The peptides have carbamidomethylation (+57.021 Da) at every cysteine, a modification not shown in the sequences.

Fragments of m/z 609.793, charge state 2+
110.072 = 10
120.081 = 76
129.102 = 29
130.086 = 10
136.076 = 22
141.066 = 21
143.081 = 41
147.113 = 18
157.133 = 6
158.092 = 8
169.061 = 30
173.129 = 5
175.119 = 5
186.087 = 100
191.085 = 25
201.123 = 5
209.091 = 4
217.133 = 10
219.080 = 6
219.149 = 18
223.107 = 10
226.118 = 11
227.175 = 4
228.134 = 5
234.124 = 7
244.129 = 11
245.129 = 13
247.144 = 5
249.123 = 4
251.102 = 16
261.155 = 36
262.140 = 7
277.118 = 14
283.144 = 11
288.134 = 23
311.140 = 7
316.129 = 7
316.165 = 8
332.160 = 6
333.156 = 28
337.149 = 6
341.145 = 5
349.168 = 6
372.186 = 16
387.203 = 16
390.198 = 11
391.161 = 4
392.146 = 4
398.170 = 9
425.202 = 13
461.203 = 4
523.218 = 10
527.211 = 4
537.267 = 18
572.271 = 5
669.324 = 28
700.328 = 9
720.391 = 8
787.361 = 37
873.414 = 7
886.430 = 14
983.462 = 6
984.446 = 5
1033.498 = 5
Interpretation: ANFVSYFENK (confidence 99%)
PTMs: none | Matched intensity: 63% | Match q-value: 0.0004 | Stretches of unproven order: A1-N2
Annotated peaks: 186.087 [b2]; 120.081 [immonium F]; 787.361 [y6]; 261.155 [y2]; 169.061 [b2-NH3]; 129.102 [y1-H2O]; 333.156 [b3]; 136.076 [immonium Y]; 537.267 [y4]; 147.113 [y1]; 219.149 [int(FV-CO)]; 372.186 [y3-H2O]; 251.102 [int(SY)]; 277.118 [int(FE)]; 886.430 [y7]; 244.129 [y2-NH3]; 390.198 [y3]; 283.144 [int(YF-CO)]; 223.107 [int(SY-CO)]; 130.086 [y1-NH3]; 398.170 [int(SYF)]; 700.328 [y5]; 158.092 [a2]; 316.129 [b3-NH3]; 311.140 [int(YF)]; 1033.498 [y8]; 247.144 [int(FV)]; 527.211 [int(SYFE)]; 391.161 [int(FEN)]; 249.123 [int(FE-CO)]

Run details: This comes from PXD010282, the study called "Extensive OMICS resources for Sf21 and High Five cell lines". Species listed for the study: Spodoptera frugiperda and Trichoplusia ni. Sample details: strain: Sf21; material: cells; extract: tryptic peptides, high pH reversed-phase prefractionated; method: MaxQuant Andromeda peak list, HCD FTMS. The sample was digested using trypsin. Where isotope peaks gave a fragment's charge, it was converted to its singly charged m/z.